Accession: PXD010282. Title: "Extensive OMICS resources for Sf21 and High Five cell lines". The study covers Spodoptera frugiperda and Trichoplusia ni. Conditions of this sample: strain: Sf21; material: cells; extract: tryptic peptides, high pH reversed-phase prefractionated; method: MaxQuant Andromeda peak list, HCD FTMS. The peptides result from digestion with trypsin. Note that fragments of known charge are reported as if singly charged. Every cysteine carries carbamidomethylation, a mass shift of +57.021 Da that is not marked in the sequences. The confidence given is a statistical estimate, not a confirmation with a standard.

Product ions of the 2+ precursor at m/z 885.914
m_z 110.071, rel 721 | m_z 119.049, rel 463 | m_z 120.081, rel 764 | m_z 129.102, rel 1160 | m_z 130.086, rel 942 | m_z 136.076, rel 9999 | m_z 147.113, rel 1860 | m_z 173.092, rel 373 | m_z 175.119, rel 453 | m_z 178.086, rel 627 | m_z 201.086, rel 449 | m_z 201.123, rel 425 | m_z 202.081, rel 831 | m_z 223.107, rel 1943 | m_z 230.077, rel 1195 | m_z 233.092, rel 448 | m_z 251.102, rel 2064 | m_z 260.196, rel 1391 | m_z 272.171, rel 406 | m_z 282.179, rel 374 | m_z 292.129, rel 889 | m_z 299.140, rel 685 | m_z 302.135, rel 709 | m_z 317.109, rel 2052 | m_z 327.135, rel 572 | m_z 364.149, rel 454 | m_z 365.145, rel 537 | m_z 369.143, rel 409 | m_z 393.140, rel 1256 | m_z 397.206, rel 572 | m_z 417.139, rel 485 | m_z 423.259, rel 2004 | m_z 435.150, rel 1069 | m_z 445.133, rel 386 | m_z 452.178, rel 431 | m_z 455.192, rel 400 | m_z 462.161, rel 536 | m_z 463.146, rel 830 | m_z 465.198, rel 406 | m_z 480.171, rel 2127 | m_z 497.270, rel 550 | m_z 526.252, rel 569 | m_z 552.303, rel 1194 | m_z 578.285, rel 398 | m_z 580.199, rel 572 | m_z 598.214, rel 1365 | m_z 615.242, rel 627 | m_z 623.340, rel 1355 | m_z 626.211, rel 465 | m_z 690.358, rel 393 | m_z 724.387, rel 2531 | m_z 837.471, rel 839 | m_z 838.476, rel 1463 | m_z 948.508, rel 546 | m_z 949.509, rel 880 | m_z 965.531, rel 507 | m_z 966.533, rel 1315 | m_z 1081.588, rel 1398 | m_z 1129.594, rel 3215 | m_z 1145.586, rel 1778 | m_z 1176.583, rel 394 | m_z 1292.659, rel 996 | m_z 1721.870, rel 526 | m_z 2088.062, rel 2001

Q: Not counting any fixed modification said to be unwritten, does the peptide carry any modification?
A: No, there is none to report.

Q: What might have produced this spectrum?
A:
1) YSNDYYQLTAEYLK (confidence 99%)

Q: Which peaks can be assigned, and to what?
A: 136.076 -> immonium Y, 724.387 -> y6, 480.171 -> b4, 251.102 -> b2, 317.109 -> SND internal, 423.259 -> y3, 223.107 -> a2, 147.113 -> y1, 260.196 -> y2, 623.340 -> y5, 393.140 -> NDY internal, 230.077 -> ND internal, 552.303 -> y4, 129.102 -> y1-H2O, 130.086 -> y1-NH3, 292.129 -> YQ internal, 837.471 -> y7, 202.081 -> SN internal, 463.146 -> b4-NH3, 302.135 -> TAE internal, 299.140 -> YY-CO internal, 327.135 -> YY internal, 948.508 -> y8-NH3, 365.145 -> b3, 462.161 -> b4-H2O, 965.531 -> y8, 626.211 -> b5-NH3, 364.149 -> AEY internal, 201.086 -> AE internal, 233.092 -> b2-H2O, 452.178 -> a4, 465.198 -> TAEY internal, 455.192 -> YYQ internal, 173.092 -> TA internal

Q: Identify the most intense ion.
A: m/z 136.076 is assigned as immonium Y, that is, the immonium ion of tyrosine.